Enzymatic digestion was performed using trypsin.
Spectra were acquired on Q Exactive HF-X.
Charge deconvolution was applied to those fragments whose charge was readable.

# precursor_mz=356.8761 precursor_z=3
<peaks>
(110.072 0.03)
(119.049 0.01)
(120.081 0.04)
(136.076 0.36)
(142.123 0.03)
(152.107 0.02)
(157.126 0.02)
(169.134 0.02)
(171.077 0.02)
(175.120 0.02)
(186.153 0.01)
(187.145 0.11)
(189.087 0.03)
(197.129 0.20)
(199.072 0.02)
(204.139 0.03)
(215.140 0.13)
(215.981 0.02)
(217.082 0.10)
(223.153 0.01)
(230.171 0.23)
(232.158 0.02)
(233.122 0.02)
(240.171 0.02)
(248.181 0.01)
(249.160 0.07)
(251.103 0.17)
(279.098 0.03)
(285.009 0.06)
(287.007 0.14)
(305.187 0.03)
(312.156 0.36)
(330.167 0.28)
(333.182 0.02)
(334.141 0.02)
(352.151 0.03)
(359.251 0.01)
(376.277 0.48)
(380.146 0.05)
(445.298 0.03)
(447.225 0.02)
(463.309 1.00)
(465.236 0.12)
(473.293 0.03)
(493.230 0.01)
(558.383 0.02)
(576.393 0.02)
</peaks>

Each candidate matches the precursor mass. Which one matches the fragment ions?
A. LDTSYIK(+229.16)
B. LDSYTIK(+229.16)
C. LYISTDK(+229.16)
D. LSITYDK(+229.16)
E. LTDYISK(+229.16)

Selected: E, LTDYISK(+229.16).

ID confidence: 0.95
Explained peaks: 376.28 [y1 +K(+229.16)] | 463.31 [y2 +S] | 232.16 [y2++] | 576.39 [y3 +I] | 215.14 [b2 +LT] | 330.17 [b3 +D] | 493.23 [b4 +Y] | 359.25 [y1-NH3] | 445.30 [y2-H2O] | 223.15 [y2-H2O++] | 558.38 [y3-H2O] | 197.13 [b2-H2O] | 312.16 [b3-H2O] | 187.15 [a2] | 465.24 [a4] | 189.09 [int. TD-CO] | 199.07 [int. TD-H2O] | 217.08 [int. TD] | 251.10 [int. DY-CO] | 279.10 [int. DY] | 380.15 [int. TDY] | 136.08 [imm Y] | 230.17 [cleaved tag]